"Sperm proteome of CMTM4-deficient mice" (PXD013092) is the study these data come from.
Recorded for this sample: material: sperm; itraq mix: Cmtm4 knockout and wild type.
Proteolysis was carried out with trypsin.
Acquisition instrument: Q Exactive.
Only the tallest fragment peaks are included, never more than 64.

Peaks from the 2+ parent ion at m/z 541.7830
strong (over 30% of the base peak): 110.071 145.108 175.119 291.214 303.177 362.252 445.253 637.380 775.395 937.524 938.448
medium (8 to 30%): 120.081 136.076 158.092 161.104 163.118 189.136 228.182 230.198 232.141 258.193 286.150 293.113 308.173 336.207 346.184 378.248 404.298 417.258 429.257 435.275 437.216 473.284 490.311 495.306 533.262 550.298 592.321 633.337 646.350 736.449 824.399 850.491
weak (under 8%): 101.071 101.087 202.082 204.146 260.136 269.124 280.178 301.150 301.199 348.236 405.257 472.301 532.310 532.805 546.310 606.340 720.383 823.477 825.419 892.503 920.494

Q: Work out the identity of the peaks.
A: imm(Q) = 101.071; imm(Y) = 136.076; cleaved tag = 145.108; y1-NH3 = 158.092; y1 = 175.119; a1 = 280.178; y2-NH3 = 286.150; y2 = 303.177; b1 = 308.173; b2 = 437.216; y4 = 533.262; b3 = 550.298; b4-H2O = 633.337; y5 = 646.350; y6 = 775.395

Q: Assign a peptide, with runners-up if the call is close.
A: [iTRAQ4plex]-YEITEQR
Reliability: 98%

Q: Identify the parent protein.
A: Large ribosomal subunit protein eL6 (Rpl6, P47911), residues 248 to 254.

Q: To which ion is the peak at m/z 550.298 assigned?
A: m/z 550.298 is b3: the first 3 residues (YEI), charge 1+.

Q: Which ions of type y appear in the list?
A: y1, y2, y4, y5 and y6.